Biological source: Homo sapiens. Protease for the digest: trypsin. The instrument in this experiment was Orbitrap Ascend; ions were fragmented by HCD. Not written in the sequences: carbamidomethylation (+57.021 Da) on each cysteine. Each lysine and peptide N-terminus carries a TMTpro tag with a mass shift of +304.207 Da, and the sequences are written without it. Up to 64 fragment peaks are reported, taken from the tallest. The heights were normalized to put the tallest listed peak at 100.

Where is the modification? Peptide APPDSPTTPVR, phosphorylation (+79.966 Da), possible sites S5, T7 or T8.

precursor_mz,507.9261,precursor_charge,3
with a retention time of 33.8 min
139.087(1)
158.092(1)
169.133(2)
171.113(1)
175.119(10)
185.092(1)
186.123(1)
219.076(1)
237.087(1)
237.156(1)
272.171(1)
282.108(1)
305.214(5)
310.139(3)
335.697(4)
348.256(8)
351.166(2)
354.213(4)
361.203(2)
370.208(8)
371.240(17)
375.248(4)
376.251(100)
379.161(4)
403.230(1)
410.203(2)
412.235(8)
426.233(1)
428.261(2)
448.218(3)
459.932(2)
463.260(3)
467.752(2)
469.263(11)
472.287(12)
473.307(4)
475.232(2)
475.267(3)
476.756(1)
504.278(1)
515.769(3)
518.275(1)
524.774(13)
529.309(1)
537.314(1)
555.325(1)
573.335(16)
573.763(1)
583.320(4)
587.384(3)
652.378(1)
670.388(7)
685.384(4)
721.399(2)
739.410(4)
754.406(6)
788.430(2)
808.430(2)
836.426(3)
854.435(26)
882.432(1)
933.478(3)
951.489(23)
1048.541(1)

The ion evidence from y6(2+) at 335.697, y5 at 573.335 and y6 at 670.388 matches a modified S5 and not a modification on T7. What is seen for y4 at 472.287, y5 at 573.335 and y6 at 670.388 fits S5 and does not fit T8. The modification lies on S5, hence APPDS(+79.97)PTTPVR.

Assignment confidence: very strong, 99%
Peak assignments: b1 376.251, y8-H3PO4 854.435, y9-H3PO4 951.489, y3 371.240, y5 573.335, y10-H3PO4(2+) 524.774, y4 472.287, y1 175.119, a1 348.256, y7-H3PO4(2+) 370.208, y6 670.388, b5-H3PO4 754.406, intact tag 305.214, b4 685.384, b2 473.307, y7-H3PO4 739.410, y3-NH3 354.213, y6(2+) 335.697, p-H3PO4(3+) 475.267, PPD internal 310.139, y5-H2O 555.325, y10(2+) 573.763, y3(2+) 186.123, y10-H3PO4 1048.541, y1-NH3 158.092, y6-H2O 652.378